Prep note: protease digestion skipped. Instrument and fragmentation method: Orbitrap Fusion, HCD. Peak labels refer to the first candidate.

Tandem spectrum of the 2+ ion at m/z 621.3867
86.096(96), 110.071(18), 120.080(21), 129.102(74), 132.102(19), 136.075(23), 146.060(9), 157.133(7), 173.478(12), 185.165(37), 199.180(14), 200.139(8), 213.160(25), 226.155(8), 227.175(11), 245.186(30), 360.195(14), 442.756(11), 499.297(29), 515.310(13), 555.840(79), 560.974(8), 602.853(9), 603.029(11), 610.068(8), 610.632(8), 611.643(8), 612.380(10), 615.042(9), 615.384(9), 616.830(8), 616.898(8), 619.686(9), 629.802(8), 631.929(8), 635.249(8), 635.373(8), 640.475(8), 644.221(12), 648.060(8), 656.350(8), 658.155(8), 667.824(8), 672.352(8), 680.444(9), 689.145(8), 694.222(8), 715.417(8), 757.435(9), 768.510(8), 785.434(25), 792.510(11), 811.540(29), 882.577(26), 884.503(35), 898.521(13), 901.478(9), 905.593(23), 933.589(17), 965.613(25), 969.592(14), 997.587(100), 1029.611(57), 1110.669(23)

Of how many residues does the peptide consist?
The peptide is 11 residues long.

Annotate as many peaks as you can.
132.102 [y1 +L], 245.186 [y2 +L], 811.540 [y7], 882.577 [y8 +A], 1029.611 [y9 +M[Oxidation]], 515.310 [y9++], 213.160 [b2 +LV], 360.195 [b3 +M[Oxidation]], 785.434 [b7], 884.503 [b8 +V], 442.756 [b8++], 997.587 [b9 +L], 499.297 [b9++], 1110.669 [b10 +L], 555.840 [b10++], 227.175 [y2-H2O], 965.613 [y9-CH4SO], 933.589 [b9-CH4SO], 185.165 [a2], 757.435 [a7], 969.592 [a9], 612.380 [p-H2O++], 680.444 [int(PRTVLL)], 86.096 [imm L/I]

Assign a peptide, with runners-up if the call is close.
* LVM[Oxidation]APRTVLLL (prob. 99%)